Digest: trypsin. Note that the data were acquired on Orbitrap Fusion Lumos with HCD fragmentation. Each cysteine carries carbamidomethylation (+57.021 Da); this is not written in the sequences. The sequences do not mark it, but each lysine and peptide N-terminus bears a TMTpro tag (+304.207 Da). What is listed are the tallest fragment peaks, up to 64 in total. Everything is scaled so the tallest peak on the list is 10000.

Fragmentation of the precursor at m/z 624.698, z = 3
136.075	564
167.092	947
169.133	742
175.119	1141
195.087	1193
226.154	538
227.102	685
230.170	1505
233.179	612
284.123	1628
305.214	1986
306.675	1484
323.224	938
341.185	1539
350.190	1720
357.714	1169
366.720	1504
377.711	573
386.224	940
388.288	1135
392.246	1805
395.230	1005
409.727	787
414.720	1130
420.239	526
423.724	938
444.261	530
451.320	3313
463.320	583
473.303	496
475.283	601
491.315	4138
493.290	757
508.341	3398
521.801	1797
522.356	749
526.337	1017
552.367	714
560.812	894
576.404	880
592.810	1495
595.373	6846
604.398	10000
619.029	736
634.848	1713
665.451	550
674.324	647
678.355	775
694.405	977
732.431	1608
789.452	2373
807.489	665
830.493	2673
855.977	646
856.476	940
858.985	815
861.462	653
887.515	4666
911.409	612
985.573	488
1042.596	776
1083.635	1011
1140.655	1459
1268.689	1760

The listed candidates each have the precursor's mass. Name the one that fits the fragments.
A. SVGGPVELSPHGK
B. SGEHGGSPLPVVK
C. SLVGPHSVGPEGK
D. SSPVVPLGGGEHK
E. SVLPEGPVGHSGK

E, SVLPEGPVGHSGK.

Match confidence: very high, 99%
Labelled peaks: 167.092 internal GH-CO; 195.087 internal GH; 227.102 internal PE; 284.123 internal PEG; 305.214 tag ion; 357.714 y4-H2O^2; 366.720 y4^2; 386.224 y5-H2O^2; 392.246 b1; 395.230 y5^2; 451.320 y1; 463.320 a2; 473.303 b2-H2O; 491.315 b2; 493.290 y7^2; 508.341 y2; 521.801 y8^2; 576.404 a3; 595.373 y3; 604.398 b3; 619.029 precursor-NH3^3; 634.848 y10^2; 732.431 y4; 789.452 y5; 830.493 b5; 887.515 b6; 985.573 y7; 1042.596 y8; 1083.635 b8; 1140.655 b9; 1268.689 y10